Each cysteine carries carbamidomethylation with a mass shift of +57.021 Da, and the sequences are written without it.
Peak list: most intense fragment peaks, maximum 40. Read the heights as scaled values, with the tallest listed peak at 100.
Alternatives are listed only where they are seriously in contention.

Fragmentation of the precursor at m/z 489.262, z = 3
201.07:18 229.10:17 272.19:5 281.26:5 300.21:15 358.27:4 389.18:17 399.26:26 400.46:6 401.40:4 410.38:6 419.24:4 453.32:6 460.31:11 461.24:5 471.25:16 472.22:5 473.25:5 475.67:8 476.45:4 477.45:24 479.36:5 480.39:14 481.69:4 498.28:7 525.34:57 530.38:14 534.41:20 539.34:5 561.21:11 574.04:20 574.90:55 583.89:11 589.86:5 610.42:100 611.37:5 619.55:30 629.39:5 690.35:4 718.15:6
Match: DLAVVMFETATLR
Match probability: 99%
PTMs: none | Chemical formula: C65H108N16O20S | Observed mass: 1464.764 Da | Residues the ladder does not order: D1-L2, L12-R13
Matched peaks: y11-18^2+ at 610.42; y9-18^2+ at 525.34; y10-18^2+ at 574.90; y11^2+ at 619.55; b4 at 399.26; y9^2+ at 534.41; a2 at 201.07; b2 at 229.10; y3 at 389.18; b3 at 300.21; b5-18 at 480.39; b10-18^2+ at 530.38; y10^2+ at 583.89; y5 at 561.21; y4 at 460.31; b5 at 498.28; b8^2+ at 453.32; b10^2+ at 539.34; b6 at 629.39; a3 at 272.19; b11^2+ at 589.86; y5^2+ at 281.26; y7^2+ at 419.24; y6 at 690.35

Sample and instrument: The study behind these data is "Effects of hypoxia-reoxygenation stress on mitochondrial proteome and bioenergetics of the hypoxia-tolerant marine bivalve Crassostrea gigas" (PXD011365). Organism(s): Magallana gigas. Conditions of this sample: material: gill mitochondria; extract: phosphoprotein-enriched mitochondrial proteins. The peptides come from proteins digested with trypsin. The technique used to fragment the peptides was CID. Fragment masses are of low resolution, good to about 0.5 m/z.